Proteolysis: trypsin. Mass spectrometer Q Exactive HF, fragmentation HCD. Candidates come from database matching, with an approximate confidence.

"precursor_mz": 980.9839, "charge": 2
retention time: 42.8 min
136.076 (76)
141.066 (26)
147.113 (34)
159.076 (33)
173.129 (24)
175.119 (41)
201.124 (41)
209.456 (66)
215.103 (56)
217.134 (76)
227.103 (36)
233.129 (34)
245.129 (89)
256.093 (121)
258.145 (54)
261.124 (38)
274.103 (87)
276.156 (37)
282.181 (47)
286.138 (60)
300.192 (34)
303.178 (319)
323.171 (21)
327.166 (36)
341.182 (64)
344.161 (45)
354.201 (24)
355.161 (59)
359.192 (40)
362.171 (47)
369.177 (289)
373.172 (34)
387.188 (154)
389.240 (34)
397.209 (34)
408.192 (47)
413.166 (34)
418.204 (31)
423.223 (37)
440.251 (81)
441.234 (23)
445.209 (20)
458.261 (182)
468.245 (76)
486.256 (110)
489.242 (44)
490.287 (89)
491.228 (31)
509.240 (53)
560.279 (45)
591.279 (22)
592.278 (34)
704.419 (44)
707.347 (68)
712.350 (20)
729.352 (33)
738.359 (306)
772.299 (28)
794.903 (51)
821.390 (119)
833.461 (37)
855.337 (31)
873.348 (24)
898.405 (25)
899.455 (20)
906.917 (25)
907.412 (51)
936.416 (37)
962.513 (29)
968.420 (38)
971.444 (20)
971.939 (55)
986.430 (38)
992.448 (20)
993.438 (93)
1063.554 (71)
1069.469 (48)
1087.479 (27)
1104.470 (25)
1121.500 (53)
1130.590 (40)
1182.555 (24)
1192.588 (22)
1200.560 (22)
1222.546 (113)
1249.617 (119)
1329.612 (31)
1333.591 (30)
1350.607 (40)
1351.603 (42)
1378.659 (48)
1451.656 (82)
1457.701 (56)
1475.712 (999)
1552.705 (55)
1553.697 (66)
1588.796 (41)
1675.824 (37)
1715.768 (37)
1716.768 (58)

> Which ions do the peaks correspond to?
147.113: y1 +K | 276.156: y2 +E | 389.240: y3 +L | 490.287: y4 +T | 704.419: y6 +TI | 833.461: y7 +E | 962.513: y8 +E | 1063.554: y9 +T | 1192.588: y10 +E | 1249.617: y11 +G | 1378.659: y12 +E | 1475.712: y13 +P | 738.359: y13^2+ | 1588.796: y14 +L | 794.903: y14^2+ | 1675.824: y15 +S | 215.103: b2 +VN[+0.9840] | 286.138: b3 +A | 373.172: b4 +S | 486.256: b5 +L | 712.350: b7 +PE | 1457.701: y13-H2O | 729.352: y13-H2O^2+ | 355.161: b4-H2O | 468.245: b5-H2O | 258.145: a3 | 458.261: a5 | 256.093: internal-N[+0.9840]AS-H2O | 274.103: internal-N[+0.9840]AS | 387.188: internal-N[+0.9840]ASL | 397.209: internal-LPEG | 413.166: internal-PEGE

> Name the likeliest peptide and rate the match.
{"VN[+0.9840]ASLPEGETEETITLEK": 0.98}

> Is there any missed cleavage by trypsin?
None.

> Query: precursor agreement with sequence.
Taking 980.9835 as the calculated m/z, the error equals +0.4 ppm.